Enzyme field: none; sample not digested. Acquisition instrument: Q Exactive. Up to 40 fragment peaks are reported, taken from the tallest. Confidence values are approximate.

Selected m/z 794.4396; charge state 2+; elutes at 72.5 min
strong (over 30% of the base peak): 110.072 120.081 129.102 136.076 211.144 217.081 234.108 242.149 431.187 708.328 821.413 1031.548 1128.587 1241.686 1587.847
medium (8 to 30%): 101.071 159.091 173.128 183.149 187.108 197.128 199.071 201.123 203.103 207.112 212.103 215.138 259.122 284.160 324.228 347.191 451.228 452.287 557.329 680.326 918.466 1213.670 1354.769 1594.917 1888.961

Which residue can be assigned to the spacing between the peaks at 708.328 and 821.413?
The distance between the peaks is 113.085, which fits the residue mass of leucine or isoleucine (L/I), 113.084.

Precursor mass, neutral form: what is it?
A neutral mass of 1586.865 Da follows from (m/z − 1.00728) × 2.

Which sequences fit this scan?
DVENLHLPLPLLQS
Probability correct: 99%

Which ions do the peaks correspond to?
1031.548 = b9; 821.413 = b7; 1241.686 = b11; 708.328 = b6; 110.072 = imm(H); 217.081 = y2-NH3; 211.144 = int. LP; 234.108 = y2; 242.149 = int. LQ; 101.071 = imm(Q); 1354.769 = b12; 557.329 = y5; 183.149 = int. LP-CO; 187.108 = a2; 451.228 = b8-NH3++; 918.466 = b8; 452.287 = int. PLLQ; 324.228 = int. LPL; 347.191 = y3

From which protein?
Beta-casein (CSN2, P02666, Bos taurus), residues 144 to 157.

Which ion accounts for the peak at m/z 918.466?
The identity of the m/z 918.466 peak is b8: the first 8 residues (DVENLHLP), charge 1+.

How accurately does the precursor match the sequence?
The calculated m/z is 794.4407, so the error is -1.4 ppm.

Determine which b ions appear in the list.
b6, b7, b8, b9, b11 and b12.